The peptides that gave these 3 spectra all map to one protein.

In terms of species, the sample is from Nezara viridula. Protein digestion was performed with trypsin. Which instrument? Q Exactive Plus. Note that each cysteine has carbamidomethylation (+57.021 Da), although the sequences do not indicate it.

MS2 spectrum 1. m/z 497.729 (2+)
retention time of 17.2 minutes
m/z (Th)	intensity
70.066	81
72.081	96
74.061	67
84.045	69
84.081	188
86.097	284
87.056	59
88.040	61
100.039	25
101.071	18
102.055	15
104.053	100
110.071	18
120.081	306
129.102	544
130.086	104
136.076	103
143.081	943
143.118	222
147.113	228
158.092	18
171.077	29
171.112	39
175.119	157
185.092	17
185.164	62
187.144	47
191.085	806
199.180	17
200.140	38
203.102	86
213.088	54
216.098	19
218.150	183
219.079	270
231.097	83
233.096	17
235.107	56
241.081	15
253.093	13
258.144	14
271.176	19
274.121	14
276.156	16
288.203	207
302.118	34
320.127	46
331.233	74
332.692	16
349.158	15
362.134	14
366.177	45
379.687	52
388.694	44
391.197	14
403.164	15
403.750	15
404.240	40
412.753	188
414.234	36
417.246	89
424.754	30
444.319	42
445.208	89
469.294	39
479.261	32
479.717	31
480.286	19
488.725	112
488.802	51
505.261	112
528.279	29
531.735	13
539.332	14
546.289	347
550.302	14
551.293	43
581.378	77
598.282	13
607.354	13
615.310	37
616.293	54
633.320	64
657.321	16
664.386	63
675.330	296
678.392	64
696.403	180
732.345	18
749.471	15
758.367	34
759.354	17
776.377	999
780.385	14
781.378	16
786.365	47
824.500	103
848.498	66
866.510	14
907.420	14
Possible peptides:
1) SMTEEELR (99%)
What each peak is: y6 at 776.377, a2 at 191.085, y4 at 546.289, y5 at 675.330, immonium L/I at 86.097, b2 at 219.079, y2 at 288.203, y1 at 175.119, precursor-H2O++ at 488.725, immonium M at 104.053, y3 at 417.246, y7-H2O++ at 445.208, internal-TE-CO at 203.102, internal-TE at 231.097, immonium E-H2O at 84.045, immonium T at 74.061, internal-TE-H2O at 213.088, y6-H2O++ at 379.687, b3 at 320.127, y6++ at 388.694, b3-H2O at 302.118, y6-H2O at 758.367, y4-H2O at 528.279, y2-NH3 at 271.176, y1-NH3 at 158.092, y6-NH3 at 759.354, internal-MT at 233.096, y5-H2O at 657.321, immonium E at 102.055, y7 at 907.420
Probable co-eluting peptide: GLKDHLLAK, 2+, precursor 497.81. Ions: y1 at 147.113, b2 at 171.112, y2 at 218.150, y3 at 331.233, b4 at 414.234, y4 at 444.319, b5 at 551.293, y5 at 581.378, y6 at 696.403, y7 at 824.500, b8 at 848.498

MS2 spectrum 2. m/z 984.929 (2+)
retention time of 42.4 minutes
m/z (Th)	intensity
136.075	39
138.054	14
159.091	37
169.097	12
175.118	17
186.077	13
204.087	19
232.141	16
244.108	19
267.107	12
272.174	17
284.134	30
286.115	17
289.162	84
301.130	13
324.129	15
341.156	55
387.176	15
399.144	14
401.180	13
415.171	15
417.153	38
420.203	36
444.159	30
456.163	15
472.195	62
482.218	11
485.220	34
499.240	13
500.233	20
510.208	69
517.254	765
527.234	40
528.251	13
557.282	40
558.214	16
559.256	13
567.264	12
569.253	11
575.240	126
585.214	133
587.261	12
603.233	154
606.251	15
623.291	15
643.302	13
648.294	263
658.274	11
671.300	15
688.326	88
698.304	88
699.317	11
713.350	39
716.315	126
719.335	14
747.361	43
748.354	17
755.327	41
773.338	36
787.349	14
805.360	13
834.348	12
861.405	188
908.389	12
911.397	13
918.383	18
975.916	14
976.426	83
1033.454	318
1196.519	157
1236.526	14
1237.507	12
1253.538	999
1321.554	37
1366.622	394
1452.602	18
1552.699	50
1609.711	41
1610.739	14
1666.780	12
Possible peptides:
1) MGGGGGWIGYGDNVMPMGGR (99%)
What each peak is: y12 at 1253.538, y5 at 517.254, y13 at 1366.622, y10 at 1033.454, y6 at 648.294, y8 at 861.405, y11 at 1196.519, b7 at 603.233, a7 at 575.240, b8 at 716.315, b8-H2O at 698.304, a8 at 688.326, y3 at 289.162, y9 at 976.426, y14 at 1552.699, y7 at 747.361, y15 at 1609.711, b9-H2O at 755.327, immonium Y at 136.075, b6 at 417.153, immonium W at 159.091, b14 at 1321.554, y4 at 420.203, b9 at 773.338, y5-NH3 at 500.233, internal-GW at 244.108, b10-H2O at 918.383, b15 at 1452.602, y1 at 175.118, y2 at 232.141, precursor-H2O++ at 975.916, b6-H2O at 399.144, internal-GGW at 301.130, y15++ at 805.360

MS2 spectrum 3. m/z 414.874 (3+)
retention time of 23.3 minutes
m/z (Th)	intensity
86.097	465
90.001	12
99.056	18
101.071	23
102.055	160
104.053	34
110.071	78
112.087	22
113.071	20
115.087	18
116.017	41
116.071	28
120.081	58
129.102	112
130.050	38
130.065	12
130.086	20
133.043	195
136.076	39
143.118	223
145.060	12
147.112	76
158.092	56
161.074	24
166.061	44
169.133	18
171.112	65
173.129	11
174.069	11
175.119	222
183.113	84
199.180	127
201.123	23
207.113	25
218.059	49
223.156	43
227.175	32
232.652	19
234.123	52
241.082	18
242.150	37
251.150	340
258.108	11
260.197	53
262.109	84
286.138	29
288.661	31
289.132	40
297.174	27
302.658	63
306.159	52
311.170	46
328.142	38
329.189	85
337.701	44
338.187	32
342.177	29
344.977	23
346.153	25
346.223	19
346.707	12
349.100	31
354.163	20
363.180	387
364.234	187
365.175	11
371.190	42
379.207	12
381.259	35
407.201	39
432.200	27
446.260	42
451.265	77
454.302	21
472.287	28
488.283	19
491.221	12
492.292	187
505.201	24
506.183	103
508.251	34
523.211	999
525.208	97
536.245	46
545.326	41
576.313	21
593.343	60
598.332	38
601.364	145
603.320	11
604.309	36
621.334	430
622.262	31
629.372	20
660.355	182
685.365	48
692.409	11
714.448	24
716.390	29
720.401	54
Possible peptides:
1) LHLQEVCGMR (99%)
What each peak is: y4 at 523.211, immonium L/I at 86.097, b5 at 621.334, y3 at 363.180, b2 at 251.150, y1 at 175.119, immonium C(cam) at 133.043, b3 at 364.234, b4 at 492.292, immonium E at 102.055, y4-NH3 at 506.183, y4++ at 262.109, immonium H at 110.071, b5-NH3++ at 302.658, a5 at 593.343, y1-NH3 at 158.092, b6 at 720.401, y2 at 306.159, internal-CG at 218.059, b5++ at 311.170, a2 at 223.156, internal-LQE at 371.190, y2-NH3 at 289.132, internal-LQ at 242.150, b5-NH3 at 604.309, immonium M at 104.053, internal-HLQE at 508.251, internal-CGM at 349.100, y3-NH3 at 346.153, y4-H2O at 505.201, immonium Q at 101.071, immonium R-NH3 at 112.087, b3-H2O at 346.223, internal-HLQ at 379.207, b5-H2O at 603.320, internal-QE at 258.108, a6 at 692.409
Probable co-eluting peptide: GIDVGEIK, 2+, precursor 415.73. Ions: y1 at 147.112, b2 at 171.112, y2 at 260.197, b3 at 286.138, y4 at 446.260, y5 at 545.326, y6 at 660.355

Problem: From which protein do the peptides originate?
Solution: RRM domain-containing protein (NEZAVI_LOCUS5949, A0A9P0H5C6).

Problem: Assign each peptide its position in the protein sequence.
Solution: SMTEEELR (114-121), MGGGGGWIGYGDNVMPMGGR (194-213), LHLQEVCGMR (447-456).

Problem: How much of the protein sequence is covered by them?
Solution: covered=38; length=486 residues; coverage=8%